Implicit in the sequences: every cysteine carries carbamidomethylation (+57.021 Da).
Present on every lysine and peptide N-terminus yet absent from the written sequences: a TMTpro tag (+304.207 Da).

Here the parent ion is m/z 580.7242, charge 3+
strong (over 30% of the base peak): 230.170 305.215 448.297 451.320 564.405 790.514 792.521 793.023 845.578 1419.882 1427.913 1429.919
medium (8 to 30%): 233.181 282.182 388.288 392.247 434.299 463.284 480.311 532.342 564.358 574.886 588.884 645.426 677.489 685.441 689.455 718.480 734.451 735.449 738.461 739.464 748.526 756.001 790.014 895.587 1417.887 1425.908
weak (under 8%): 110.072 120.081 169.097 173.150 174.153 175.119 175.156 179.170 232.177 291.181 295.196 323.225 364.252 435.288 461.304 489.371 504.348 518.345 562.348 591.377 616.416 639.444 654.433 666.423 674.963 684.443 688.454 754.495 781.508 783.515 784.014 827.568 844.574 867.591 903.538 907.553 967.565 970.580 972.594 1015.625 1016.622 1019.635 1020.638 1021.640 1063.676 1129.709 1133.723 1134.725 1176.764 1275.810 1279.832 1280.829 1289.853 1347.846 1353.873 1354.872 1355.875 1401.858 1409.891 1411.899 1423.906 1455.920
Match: SAKPALLK
Assignment confidence: 0.99
Mods: only the fixed ones; Formula: C62[13C]21H145N13[15N]6O19; Monoisotopic mass: 1739.1491 Da; Share of listed intensity explained: 35%; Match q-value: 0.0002; Measured neutral mass: 1739.151 Da; Order taken from the database: none
Matched peaks:
451.32 → y(1)
564.41 → y(2)
677.49 → y(3)
748.53 → y(4)
845.58 → y(5)
639.44 → y(6)^2
674.96 → y(7)^2
392.25 → b(1)
463.28 → b(2)
895.59 → b(3)
448.30 → b(3)^2
1063.68 → b(5)
532.34 → b(5)^2
1176.76 → b(6)
588.88 → b(6)^2
1289.85 → b(7)
645.43 → b(7)^2
364.25 → a(1)
435.29 → a(2)
867.59 → a(3)
282.18 → internal PAL
305.22 → cleaved tag

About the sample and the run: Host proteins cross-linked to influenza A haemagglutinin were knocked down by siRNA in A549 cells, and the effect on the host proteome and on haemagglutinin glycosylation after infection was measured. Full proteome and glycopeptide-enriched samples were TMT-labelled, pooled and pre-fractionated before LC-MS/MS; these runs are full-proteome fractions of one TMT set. Cells lysed in strong lysis buffer, trypsin digestion, TMT labelling, glycopeptide enrichment with phenylboronic acid beads (glyco proteome), off-line pre-fractionation, nano-LC-MS/MS on Orbitrap (Q Exactive Plus / Exploris 480). Enzymatic digestion was performed using trypsin. Ion dissociation was performed by HCD.